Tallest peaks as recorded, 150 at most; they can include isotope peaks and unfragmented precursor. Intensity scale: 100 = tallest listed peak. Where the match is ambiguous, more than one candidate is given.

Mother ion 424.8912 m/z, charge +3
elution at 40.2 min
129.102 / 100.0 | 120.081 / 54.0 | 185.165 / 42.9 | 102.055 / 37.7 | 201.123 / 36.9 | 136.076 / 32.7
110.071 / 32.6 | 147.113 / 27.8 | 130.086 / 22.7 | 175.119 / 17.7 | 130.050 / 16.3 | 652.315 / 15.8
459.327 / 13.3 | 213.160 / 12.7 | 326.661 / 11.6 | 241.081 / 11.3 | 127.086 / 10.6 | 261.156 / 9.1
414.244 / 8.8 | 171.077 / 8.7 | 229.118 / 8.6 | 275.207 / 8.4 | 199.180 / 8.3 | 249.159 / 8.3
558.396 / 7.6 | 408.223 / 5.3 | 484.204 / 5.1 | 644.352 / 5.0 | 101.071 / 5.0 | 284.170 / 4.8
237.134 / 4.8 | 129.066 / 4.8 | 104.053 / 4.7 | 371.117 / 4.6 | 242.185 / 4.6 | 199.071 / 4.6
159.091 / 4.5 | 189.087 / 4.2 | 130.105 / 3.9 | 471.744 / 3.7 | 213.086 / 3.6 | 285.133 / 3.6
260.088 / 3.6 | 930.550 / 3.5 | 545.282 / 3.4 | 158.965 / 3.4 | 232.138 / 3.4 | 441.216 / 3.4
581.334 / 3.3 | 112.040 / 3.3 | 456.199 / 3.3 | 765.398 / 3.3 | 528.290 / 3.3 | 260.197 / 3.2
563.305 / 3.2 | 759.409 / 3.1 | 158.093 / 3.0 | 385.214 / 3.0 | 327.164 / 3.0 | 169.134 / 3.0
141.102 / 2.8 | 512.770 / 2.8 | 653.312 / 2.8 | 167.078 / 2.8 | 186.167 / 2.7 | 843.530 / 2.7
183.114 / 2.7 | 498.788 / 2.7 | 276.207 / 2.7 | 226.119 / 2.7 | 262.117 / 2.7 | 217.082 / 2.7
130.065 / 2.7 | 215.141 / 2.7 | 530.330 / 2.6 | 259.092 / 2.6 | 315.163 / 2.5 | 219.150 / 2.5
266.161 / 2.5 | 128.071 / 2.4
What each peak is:
102.055,a1
110.071,Imm-H
120.081,Imm-F
129.102,y1-H2O
130.050,b1
130.086,y1-NH3
147.113,y1
241.081,b2-H2O
259.092,b2
261.156,y2
315.163,b5²⁺
408.223,y3
498.788,y8-H2O²⁺
545.282,y4
563.305,y9-H2O²⁺
644.352,y5
Rank 1: [+42.0106]-SEELKVHFNK
How sure: 0.99
Modifications: acetylation on the N-terminus; Precursor mass error: +0.6 ppm; Matched intensity: 45%; Protein: Uncharacterized protein (DPMN_024250, A0A9D4LML7); Protein's organism: Dreissena polymorpha; Precursor neutral mass: 1271.652 Da

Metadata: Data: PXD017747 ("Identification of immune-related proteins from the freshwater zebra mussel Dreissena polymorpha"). Taxon: Dreissena polymorpha. Peptides were produced with trypsin as the protease. Instrument = Q Exactive HF.